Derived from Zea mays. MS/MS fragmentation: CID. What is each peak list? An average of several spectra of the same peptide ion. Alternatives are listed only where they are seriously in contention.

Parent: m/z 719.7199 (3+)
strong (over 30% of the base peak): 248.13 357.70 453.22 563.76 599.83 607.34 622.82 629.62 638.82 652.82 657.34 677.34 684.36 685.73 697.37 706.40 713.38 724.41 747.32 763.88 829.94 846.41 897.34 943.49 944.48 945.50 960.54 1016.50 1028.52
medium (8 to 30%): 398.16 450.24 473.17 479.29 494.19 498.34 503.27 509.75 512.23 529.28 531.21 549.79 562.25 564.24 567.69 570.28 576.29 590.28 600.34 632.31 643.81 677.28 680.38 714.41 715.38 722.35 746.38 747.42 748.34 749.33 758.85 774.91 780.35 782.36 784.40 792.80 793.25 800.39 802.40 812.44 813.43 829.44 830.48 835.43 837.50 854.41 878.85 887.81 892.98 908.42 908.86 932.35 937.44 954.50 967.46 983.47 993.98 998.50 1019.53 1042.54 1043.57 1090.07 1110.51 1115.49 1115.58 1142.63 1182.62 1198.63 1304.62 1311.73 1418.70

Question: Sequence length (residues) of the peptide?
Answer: The peptide has 19 residues.

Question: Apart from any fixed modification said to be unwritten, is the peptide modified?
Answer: Modifications to report: none.

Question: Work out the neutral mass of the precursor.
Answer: Result 2156.138 Da; calc: (m/z − 1.00728) × 3.

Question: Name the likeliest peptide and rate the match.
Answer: RFPQVSIDVVGLVDEWAAR
Chance of being right: 99%

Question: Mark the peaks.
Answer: {"y4": 503.27, "y5": 632.31, "y6": 747.32, "y7": 846.41, "y9": 1016.50, "y10": 1115.58, "b4": 529.28, "b6": 715.38, "b8": 943.49, "b9": 1042.54, "b11": 1198.63, "b11(2+)": 599.83, "b12": 1311.73, "y9-H2O": 998.50, "y10-NH3(2+)": 549.79, "y13-NH3(2+)": 713.38, "b6-H2O": 697.37, "b18-NH3(2+)": 983.47, "b11(2+) M+1": 600.34, "b8 M+1": 944.48}

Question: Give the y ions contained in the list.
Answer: y4, y5, y6, y7, y9 and y10.